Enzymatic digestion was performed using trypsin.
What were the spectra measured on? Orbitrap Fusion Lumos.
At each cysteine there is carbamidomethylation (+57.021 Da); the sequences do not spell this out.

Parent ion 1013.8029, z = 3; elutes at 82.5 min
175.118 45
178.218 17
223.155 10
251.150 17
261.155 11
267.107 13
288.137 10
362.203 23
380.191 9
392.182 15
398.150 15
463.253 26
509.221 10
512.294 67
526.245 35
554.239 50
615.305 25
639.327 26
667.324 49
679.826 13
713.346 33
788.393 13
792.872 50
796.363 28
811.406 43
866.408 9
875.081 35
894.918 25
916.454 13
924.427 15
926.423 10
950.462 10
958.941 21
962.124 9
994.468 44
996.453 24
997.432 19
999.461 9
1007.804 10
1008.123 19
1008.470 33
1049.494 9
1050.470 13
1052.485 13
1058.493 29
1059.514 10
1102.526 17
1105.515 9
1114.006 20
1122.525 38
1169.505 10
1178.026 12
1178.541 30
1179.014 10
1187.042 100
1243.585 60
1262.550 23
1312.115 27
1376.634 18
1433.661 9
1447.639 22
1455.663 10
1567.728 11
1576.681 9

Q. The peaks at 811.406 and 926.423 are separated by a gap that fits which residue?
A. Peak-to-peak difference 115.017; matches aspartate (D), residue mass 115.027.

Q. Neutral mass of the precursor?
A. Evaluating 3 × (m/z − 1.00728) gives 3038.387 Da.

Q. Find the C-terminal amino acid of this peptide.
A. Residue: arginine (R).

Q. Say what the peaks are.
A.
175.12,y1
512.29,y4
811.41,y7
926.42,y8
615.31,y10 2+
679.83,y11 2+
792.87,y13 2+
866.41,y14 2+
894.92,y15 2+
958.94,y16 2+
994.47,y17 2+
1058.49,y18 2+
1122.53,y19 2+
1187.04,y20 2+
1243.59,y21 2+
1312.12,y22 2+
1376.63,y23 2+
288.14,b3
554.24,b5
667.32,b6
796.36,b7
924.43,b8
1052.49,b9
1455.66,b13
1567.73,y13-NH3
1049.49,y18-H2O 2+
1114.01,y19-NH3 2+
1178.03,y20-H2O 2+
1178.54,y20-NH3 2+
1433.66,y24-NH3 2+
1105.52,b10-H2O
526.25,a5
639.33,a6
1007.80,precursor-H2O 3+
1008.12,precursor-NH3 3+
223.16,internal-HL-CO
251.15,internal-HL
267.11,internal-EH
380.19,internal-EHL
398.15,internal-MEH

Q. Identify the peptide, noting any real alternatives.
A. GVMEHLEQQAQGFPEEFRDSPDVTHR, confident

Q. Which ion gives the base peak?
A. m/z 1187.042 is assigned as y20 2+, that is, the last 20 residues (EQQAQGFPEEFRDSPDVTHR), charge 2+.

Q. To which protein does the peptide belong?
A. Spectrin beta chain, erythrocytic (SPTB, P11277), residues 797 to 822.

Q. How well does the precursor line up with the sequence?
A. theoretical_mz=1013.8053; error=-2.4 ppm.